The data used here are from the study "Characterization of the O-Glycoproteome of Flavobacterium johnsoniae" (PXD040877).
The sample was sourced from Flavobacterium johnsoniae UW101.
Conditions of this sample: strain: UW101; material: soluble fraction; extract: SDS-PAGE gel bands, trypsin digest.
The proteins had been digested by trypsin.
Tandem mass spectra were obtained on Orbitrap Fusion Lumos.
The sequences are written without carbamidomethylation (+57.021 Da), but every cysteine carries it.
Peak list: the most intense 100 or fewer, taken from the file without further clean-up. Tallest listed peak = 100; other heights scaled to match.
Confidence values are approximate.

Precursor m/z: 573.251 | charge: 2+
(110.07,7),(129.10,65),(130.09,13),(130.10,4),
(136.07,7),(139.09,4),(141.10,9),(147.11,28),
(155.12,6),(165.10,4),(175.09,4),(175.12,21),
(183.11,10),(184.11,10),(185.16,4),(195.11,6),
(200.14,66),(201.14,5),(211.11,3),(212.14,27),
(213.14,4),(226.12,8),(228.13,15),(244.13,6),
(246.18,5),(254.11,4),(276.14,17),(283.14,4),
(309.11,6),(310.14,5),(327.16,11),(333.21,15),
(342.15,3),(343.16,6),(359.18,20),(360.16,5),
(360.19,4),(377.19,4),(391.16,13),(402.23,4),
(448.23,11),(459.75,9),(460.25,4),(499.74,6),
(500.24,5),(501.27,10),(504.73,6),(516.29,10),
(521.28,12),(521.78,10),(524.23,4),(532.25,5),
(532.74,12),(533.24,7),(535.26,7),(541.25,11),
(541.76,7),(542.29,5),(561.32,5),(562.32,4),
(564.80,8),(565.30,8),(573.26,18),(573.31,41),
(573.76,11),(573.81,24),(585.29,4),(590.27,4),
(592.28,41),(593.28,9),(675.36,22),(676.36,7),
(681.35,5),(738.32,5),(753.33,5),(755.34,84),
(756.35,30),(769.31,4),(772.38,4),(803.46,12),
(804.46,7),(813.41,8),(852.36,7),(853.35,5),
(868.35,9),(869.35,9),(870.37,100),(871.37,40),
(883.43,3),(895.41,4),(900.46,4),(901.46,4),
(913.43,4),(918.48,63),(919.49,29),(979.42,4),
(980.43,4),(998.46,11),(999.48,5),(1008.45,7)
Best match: M[Oxidation]KDYGSAW[Oxidation]R (confidence 90%)
Modifications: oxidation on M1 and oxidation on W8
Share of listed intensity explained: 42%
Bond coverage: 7 of 8
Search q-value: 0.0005
From protein: Nucleotide modification associated domain-containing protein (Fjoh_3498, A5FE56)
Protein positions: 23-31
Protein's organism: Flavobacterium johnsoniae
Measured neutral mass: 1144.487 Da
Stretches of unproven order: S6-A7
Annotation:
870.37 → y7
755.34 → y6
592.28 → y5
871.37 → y7 M+1
756.35 → y6 M+1
212.14 → b2-CH4SO
175.12 → y1
359.18 → y2-H2O
573.26 → parent++
276.14 → b2
391.16 → b3
573.76 → parent++ M+1
327.16 → b3-CH4SO
541.25 → parent-CH4SO++
998.46 → y8
593.28 → y5 M+1
852.36 → y7-H2O
535.26 → y4
541.76 → parent-CH4SO++ M+1
136.07 → imm(Y)
499.74 → y8++
500.24 → y8++ M+1
360.16 → y2-NH3
738.32 → y6-NH3
853.35 → y7-NH3
769.31 → b7
360.19 → y2-H2O M+1
377.19 → y2
213.14 → b2-CH4SO M+1